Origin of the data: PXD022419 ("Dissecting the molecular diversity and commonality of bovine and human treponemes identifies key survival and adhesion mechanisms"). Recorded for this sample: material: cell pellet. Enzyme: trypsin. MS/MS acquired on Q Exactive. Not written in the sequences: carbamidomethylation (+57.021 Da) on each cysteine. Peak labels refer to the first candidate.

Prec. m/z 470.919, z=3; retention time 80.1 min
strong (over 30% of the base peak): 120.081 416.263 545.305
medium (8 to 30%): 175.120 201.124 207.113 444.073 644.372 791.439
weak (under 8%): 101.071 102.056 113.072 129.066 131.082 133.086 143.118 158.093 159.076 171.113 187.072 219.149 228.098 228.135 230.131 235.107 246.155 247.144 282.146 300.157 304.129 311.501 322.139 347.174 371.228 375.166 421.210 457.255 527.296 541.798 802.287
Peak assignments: 120.081 immonium F; 545.305 y5; 416.263 y4; 644.372 y6; 175.120 y1; 791.439 y7; 207.113 internal SF-CO; 219.149 internal FV-CO; 235.107 internal SF; 101.071 immonium Q; 131.082 a2; 159.076 b2; 246.155 y2; 228.098 b3-H2O; 527.296 y5-H2O; 247.144 internal FV; 187.072 internal EG; 143.118 internal GL-CO; 228.135 internal VQ; 171.113 internal GL; 102.056 immonium E; 304.129 internal SSF-H2O; 375.166 b4-H2O; 421.210 internal SSFV; 300.157 internal EGL; 158.093 y1-NH3; 282.146 internal EGL-H2O; 322.139 internal SSF
Putative peptide: ASSFVQFVEGLAR
Probability: 99%
PTMs: none | Molecular formula: C64H99N17O19 | Intensity explained: 88% | From protein: Methyl-accepting chemotaxis protein (HMPREF9195_00325, A0AA87NN47) | Protein positions: 98-110 | Observed mass: 1409.735 Da